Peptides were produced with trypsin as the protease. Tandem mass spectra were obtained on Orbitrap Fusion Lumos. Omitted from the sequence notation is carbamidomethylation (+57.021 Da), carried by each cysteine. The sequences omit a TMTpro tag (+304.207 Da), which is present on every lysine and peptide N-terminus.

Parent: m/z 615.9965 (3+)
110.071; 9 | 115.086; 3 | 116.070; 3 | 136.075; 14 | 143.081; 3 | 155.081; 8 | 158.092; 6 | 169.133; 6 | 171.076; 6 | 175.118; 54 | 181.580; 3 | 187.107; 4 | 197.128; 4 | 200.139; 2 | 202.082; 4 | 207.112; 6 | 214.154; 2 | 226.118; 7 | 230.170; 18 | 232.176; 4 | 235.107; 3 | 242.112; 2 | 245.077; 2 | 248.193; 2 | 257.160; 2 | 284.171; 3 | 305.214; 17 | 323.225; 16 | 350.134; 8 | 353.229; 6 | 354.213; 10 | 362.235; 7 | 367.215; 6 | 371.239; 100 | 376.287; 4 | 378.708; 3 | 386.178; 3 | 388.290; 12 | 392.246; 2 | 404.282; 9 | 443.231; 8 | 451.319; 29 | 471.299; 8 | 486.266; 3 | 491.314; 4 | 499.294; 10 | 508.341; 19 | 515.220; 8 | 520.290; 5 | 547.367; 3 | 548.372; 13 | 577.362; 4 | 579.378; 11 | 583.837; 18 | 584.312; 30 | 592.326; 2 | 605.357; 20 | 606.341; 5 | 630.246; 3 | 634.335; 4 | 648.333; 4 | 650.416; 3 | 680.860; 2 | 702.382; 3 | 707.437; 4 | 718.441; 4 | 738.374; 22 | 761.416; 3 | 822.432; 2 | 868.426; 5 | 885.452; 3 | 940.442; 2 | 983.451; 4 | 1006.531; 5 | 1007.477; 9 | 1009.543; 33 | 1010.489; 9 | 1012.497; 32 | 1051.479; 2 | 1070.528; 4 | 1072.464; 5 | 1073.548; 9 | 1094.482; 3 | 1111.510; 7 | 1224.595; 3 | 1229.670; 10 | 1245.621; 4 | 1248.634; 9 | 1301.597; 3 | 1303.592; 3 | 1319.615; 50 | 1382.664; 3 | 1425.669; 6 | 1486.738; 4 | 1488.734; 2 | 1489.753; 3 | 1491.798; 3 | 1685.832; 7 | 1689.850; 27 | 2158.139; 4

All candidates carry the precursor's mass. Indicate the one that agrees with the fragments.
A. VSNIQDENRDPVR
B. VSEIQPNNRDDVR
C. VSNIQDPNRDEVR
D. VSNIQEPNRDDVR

Answer: A
Matched fragment ions of the b and y series: 12 for A, 3 for B, 7 for C and 5 for D.

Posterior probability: 0.99
Marked peaks: y3 371.239; y1 175.118; b10++ 738.374; b3 605.357; intact tag 305.214; y3-NH3 354.213; b7-NH3 1073.548; b1 404.282; y7++ 443.231; int DENR 515.220; y9-NH3 1111.510; y12-NH3 1425.669; y1-NH3 158.092; y3-H2O 353.229; y7-NH3 868.426; y8-NH3 983.451; b2 491.314; b4 718.441; a1 376.287; a3 577.362; int NRD 386.178; y6++ 378.708; y4 486.266; y10-NH3 1224.595; y7 885.452; y2-NH3 257.160; b9++ 680.860